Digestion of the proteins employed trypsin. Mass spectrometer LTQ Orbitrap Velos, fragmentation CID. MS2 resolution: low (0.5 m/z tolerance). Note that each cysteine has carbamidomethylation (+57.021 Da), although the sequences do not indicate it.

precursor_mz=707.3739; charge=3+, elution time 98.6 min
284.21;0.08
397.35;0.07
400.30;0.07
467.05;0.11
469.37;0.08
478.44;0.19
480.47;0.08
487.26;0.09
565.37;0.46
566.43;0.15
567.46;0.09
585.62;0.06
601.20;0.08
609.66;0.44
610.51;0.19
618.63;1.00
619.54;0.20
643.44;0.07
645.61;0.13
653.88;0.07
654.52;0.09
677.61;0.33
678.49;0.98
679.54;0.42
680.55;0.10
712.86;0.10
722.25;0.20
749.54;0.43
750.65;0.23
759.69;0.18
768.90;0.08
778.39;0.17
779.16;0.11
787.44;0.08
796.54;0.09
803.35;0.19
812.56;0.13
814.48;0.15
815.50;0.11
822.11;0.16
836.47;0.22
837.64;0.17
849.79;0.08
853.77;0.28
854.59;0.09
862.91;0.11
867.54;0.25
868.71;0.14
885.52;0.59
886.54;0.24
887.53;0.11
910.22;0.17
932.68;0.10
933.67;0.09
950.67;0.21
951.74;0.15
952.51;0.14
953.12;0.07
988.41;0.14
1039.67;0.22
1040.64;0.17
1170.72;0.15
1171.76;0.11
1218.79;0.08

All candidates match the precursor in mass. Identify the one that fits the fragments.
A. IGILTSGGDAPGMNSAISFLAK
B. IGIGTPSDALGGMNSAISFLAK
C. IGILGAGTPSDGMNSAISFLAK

Chosen: A (IGILTSGGDAPGMNSAISFLAK).

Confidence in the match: secure
Annotation: b3 = 284.21, b4 = 397.35, y4 = 478.44, b5-H2O = 480.47, y5 = 565.37, y5 M+1 = 566.43, y12^2 = 618.63, y13^2 = 653.88, b15-H2O^2 = 677.61, y6 = 678.49, y6 M+1 = 679.54, b16-H2O^2 = 712.86, b16^2 = 722.25, y7 = 749.54, y7 M+1 = 750.65, b17^2 = 778.39, b9-H2O = 796.54, b9 = 814.48, b18^2 = 822.11, y8 = 836.47, b10-H2O = 867.54, b10-H2O M+1 = 868.71, b10 = 885.52, b10 M+1 = 886.54, y9 = 950.67, y9 M+1 = 951.74, b12 = 1039.67, b12 M+1 = 1040.64, b13 = 1170.72, b13 M+1 = 1171.76